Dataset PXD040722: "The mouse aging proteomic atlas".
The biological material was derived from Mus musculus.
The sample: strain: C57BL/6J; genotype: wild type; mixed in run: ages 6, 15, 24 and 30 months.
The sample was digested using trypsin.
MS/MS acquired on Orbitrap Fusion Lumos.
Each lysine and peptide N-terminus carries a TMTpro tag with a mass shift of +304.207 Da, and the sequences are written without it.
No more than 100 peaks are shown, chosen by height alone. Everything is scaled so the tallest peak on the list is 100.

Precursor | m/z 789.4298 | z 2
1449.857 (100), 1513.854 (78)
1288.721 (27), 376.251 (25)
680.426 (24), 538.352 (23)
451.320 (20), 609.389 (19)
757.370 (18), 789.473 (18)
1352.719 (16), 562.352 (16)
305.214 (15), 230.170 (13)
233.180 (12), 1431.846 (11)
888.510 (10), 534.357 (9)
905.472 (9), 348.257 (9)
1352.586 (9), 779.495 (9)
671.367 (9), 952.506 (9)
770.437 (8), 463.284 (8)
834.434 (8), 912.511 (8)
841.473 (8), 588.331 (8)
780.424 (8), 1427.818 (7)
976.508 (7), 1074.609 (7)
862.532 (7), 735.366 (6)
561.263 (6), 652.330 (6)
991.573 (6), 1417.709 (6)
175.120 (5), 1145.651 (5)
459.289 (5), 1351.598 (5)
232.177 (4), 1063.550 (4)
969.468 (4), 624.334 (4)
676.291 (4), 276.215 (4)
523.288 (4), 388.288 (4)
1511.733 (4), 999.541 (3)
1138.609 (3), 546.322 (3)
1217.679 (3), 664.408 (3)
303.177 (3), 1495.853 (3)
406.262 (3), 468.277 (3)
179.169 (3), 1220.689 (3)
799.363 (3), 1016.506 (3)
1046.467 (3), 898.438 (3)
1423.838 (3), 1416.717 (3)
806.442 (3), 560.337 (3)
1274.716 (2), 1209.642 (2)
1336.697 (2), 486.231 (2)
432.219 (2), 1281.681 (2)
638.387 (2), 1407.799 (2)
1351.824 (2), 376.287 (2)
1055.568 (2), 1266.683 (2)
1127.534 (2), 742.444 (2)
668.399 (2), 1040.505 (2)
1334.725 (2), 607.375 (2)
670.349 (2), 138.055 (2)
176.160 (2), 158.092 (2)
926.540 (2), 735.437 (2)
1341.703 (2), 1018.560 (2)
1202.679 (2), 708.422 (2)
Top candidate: TGVPM[+15.9949]SM[+15.9949]SK
Certainty: highly likely, 90%
Theoretical neutral mass: 1576.8450 Da; Precursor error: +0.0 ppm; Matched intensity: 17%; Bonds covered: 6 of 8; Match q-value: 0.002; Source protein: BPI fold-containing family B member 1 (Bpifb1, Q61114); Protein positions: 443-451; Order not fixed by the main ion series: P4-M5, S6-M7
Fragment assignments:
538.352 y2
451.320 y1
562.352 b3
305.214 intact tag
534.357 a3
952.506 y6-CH4SO
463.284 b2
780.424 parent-H2O²⁺
976.508 b7-CH4SO
406.262 b1
1016.506 y6
806.442 b5
1127.534 b8
742.444 b5-CH4SO
1040.505 b7
708.422 y4-CH4SO